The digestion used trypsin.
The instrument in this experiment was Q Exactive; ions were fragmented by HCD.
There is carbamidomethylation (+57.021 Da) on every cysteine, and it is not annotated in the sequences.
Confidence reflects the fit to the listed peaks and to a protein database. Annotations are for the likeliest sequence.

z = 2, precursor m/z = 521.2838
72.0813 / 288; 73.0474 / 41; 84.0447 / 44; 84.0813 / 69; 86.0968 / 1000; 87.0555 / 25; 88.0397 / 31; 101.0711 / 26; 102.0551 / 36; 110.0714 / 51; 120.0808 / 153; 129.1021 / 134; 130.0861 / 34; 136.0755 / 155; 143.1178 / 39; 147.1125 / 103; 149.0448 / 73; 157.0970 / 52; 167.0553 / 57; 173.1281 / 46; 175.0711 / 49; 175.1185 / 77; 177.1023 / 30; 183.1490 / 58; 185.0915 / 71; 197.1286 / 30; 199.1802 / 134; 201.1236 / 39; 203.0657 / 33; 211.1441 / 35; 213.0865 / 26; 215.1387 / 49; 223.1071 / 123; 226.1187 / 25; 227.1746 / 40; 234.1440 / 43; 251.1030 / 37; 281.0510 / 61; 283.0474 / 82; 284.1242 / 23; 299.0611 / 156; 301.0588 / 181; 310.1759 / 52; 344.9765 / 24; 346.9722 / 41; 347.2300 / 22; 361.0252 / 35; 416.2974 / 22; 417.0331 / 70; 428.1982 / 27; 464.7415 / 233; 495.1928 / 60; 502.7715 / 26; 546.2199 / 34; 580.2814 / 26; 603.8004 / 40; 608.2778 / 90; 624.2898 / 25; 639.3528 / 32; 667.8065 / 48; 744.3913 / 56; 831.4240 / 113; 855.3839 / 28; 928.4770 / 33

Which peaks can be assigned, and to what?
147.1125 = y1, 234.1440 = y2, 347.2300 = y3, 744.3913 = y6, 831.4240 = y7, 928.4770 = y8, 464.7415 = y8^2, 211.1441 = b2, 129.1021 = y1-H2O, 130.0861 = y1-NH3, 639.3528 = y5-H2O, 183.1490 = a2, 157.0970 = internal PS-CO, 173.1281 = internal LS-CO, 175.0711 = internal SS, 185.0915 = internal PS, 201.1236 = internal LS, 223.1071 = internal SY-CO, 251.1030 = internal SY, 84.0813 = immonium K-NH3, 86.0968 = immonium L/I, 120.0808 = immonium F, 136.0755 = immonium Y

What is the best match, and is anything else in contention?
LPSSYFLSK
ID confidence: 99%

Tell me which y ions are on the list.
y1, y2, y3, y6, y7 and y8.